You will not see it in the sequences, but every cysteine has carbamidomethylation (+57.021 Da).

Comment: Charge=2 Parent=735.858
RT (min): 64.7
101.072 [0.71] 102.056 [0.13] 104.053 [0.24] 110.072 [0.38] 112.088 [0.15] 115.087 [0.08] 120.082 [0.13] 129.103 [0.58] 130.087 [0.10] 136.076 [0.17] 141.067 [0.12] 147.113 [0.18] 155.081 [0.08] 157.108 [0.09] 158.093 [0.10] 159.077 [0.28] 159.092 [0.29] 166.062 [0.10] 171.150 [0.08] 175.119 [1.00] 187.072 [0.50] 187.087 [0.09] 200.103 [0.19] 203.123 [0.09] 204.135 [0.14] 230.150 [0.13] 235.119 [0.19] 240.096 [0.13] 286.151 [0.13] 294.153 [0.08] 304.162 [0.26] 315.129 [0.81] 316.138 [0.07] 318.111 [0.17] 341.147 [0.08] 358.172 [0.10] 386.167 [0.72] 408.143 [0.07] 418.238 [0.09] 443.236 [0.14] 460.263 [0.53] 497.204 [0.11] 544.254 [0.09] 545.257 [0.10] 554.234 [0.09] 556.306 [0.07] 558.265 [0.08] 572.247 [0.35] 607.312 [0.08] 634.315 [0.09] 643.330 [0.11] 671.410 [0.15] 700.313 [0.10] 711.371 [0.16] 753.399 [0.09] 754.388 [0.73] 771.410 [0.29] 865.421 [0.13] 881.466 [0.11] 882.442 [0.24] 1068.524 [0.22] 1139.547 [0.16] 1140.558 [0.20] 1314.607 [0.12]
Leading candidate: GEQAWQPVDRER
P(correct): 99%
Theoretical neutral mass: 1469.7011 Da
Share of listed intensity explained: 63%
Backbone bonds with an ion: 8 of 11
Protein: Dihydroxy-acid dehydratase 1 (ilvD1, Q7WQA2)
Position in protein: 579-590
Taxon: Bordetella bronchiseptica
Order not shown by the fragments: G1-E2, P7-D9
Explained peaks:
imm(Q)	101.072
imm(E)	102.056
imm(R-17)	112.088
y_1-18	157.108
y_1-17	158.093
a_2	159.077
imm(W)	159.092
y_1	175.119
b_2	187.072
QA internal	200.103
y_2-18	286.151
y_2	304.162
b_3	315.129
a_4	358.172
b_4	386.167
y_3-17	443.236
y_3	460.263
a_5	544.254
b_5-18	554.234
y_4-17	558.265
b_5	572.247
y_10-17^2	634.315
y_6-18	753.399
y_6-17	754.388
y_6	771.410
y_7-18	881.466
y_7-17	882.442
y_8-17	1068.524

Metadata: Species of origin: Bordetella bronchiseptica. The study examines how Bordetella species cope with copper excess. Bacteria grown in Stainer-Scholte medium with or without 2 mM CuSO4 were analysed by shotgun proteomics of soluble and insoluble fractions to find copper-induced proteins. The sample was digested using trypsin. Spectra were acquired on Q Exactive.